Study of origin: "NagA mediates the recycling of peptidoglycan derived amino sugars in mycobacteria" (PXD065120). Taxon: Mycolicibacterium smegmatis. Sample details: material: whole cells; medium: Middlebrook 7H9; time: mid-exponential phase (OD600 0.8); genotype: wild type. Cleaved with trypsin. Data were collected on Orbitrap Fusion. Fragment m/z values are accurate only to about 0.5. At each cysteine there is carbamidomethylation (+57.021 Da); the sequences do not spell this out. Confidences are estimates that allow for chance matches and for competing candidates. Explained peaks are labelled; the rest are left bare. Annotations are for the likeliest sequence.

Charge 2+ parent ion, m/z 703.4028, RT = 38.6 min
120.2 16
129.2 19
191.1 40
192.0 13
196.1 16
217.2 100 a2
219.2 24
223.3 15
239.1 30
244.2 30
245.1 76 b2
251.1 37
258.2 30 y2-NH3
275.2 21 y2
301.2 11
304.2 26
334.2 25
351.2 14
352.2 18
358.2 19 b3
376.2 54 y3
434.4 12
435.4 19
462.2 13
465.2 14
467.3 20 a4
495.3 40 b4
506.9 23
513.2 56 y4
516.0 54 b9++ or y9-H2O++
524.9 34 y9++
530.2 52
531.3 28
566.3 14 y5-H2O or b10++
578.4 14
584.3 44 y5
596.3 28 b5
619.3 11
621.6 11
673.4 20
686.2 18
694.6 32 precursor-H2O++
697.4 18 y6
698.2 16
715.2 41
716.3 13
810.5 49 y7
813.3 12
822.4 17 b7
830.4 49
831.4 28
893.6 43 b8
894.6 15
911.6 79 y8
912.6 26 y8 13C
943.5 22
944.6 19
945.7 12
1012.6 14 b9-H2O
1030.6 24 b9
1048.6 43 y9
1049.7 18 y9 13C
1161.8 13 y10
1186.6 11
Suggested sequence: MLLHTILAHTQK
Confidence in the match: 0.99
PTMs: none
Elemental formula: C63H108N18O16S
Calculated mass: 1404.7911 Da
Precursor mass error: -0.1 ppm
From protein: Methoxy mycolic acid synthase 1 (MSMEG_0913, A0QQX8)
Taxon: Mycolicibacterium smegmatis
Precursor neutral mass: 1404.791 Da
Order taken from the database: M1-L2, Q11-K12